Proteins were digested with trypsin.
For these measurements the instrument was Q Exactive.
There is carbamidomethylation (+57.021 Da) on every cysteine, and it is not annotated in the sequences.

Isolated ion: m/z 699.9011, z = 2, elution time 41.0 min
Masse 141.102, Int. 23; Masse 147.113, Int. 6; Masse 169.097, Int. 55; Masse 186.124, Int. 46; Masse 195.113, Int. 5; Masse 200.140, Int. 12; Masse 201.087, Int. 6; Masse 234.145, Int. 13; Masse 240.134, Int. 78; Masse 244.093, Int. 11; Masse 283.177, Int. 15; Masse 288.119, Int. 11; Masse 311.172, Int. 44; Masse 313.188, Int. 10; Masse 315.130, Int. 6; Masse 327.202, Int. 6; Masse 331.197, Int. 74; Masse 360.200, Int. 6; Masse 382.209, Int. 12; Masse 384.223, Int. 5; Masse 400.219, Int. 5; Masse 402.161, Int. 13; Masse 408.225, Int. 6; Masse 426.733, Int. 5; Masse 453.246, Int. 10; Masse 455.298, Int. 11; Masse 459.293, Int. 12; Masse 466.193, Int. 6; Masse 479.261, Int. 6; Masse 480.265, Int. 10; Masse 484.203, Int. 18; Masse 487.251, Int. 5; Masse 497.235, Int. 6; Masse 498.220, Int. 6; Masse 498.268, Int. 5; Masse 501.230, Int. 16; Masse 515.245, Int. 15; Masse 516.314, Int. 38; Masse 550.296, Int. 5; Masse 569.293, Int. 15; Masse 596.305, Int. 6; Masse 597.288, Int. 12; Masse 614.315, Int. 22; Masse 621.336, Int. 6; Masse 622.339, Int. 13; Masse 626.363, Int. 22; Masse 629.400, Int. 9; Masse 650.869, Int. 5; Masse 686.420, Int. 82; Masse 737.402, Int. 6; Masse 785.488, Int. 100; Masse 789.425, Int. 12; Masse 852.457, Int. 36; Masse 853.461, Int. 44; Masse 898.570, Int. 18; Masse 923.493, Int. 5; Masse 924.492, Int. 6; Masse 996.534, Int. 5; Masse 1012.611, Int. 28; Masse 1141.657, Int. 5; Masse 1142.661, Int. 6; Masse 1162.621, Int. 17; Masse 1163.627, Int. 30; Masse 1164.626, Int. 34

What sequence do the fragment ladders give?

Converting the precursor at m/z 699.9011 (2+) to neutral mass gives 1397.788 Da.

y fragments, read from the C-terminus, starting with one water and one proton (19.018):
y1 147.113: +128.095 = K
y2 234.145: +87.032 = S
y3 331.197: +97.052 = P
y4 459.293: +128.096 = K
y5 516.314: +57.021 = G
y6 629.400: +113.086 = L/I
y7 686.420: +57.020 = G
y8 785.488: +99.068 = V
y9 898.570: +113.082 = L/I
y10 1012.611: +114.041 = N
y11 1141.657: +129.046 = E
Taking the last y ion from MH+ leaves 257.14 = a gap (could be E + K, or R + T, in either order)

b series, N-terminal end first, starting from the mass of a proton (1.007):
b? 501.230: +500.223 = an unread stretch
b? 614.315: +113.085 = L/I

The steps fix [gap 257.14]ENLVGLGKPSK, where a mass stands for residues that they leave open. L stands for leucine or isoleucine, which have the same mass.

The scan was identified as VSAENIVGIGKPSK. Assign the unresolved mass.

- VSA: calculated 257.138, observed 257.14
Total: 1397.788 Da calculated, 1397.788 Da from the precursor.

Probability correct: 0.99
Ions assigned: 785.49 is y(8); 686.42 is y(7); 240.13 is b(3)-18; 331.20 is y(3); 169.10 is b(2)-18; 186.12 is int(GK); 516.31 is y(5); 1012.61 is y(10); 614.32 is b(6); 484.20 is b(5)-17; 898.57 is y(9); 501.23 is b(5); 283.18 is int(GKP); 234.15 is y(2); 402.16 is int(SAEN); 597.29 is b(6)-17; 459.29 is y(4); 244.09 is int(EN); 288.12 is int(SAE); 313.19 is y(3)-18; 629.40 is y(6); 1142.66 is y(11)+i; 315.13 is int(AEN); 147.11 is y(1); 327.20 is int(NIV); 201.09 is int(AE); 596.31 is b(6)-18; 384.22 is int(NIVG); 1141.66 is y(11)